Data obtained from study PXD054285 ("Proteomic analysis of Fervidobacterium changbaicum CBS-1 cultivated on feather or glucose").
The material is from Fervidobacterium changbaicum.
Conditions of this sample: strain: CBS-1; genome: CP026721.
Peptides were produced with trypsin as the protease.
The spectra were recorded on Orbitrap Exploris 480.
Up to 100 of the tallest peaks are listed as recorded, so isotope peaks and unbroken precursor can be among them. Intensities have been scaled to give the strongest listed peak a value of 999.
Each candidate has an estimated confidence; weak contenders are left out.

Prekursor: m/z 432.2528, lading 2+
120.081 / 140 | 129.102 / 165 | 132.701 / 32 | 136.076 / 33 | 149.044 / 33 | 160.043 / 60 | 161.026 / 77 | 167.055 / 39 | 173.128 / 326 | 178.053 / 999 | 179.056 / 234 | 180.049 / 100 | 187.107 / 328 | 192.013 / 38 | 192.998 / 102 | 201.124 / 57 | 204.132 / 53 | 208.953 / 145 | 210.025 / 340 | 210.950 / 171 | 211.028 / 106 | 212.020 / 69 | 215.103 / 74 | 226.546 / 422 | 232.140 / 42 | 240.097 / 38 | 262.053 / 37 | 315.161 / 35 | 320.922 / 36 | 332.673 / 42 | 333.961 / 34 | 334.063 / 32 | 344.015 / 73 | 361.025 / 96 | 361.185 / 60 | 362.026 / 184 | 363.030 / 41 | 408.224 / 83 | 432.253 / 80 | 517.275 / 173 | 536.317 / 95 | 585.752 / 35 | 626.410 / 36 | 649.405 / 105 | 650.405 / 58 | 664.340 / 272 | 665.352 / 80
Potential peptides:
* DVLKGFGK [98%]
Monoisotopic mass: 862.4913 Da; Error: -0.2 ppm; Bond coverage: 4 of 7; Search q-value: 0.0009; From protein: ABC transporter substrate-binding protein (CBS1_09695, A0ABX5QTY2); Location: 390-397; Taxon: Fervidobacterium changbaicum; Observed mass: 862.491 Da
Peak annotations: 120.081 -> imm F; 129.102 -> y1-H2O; 187.107 -> a2; 204.132 -> y2; 215.103 -> b2; 408.224 -> y4; 432.253 -> prec^2; 536.317 -> y5; 649.405 -> y6; 650.405 -> y6 isotope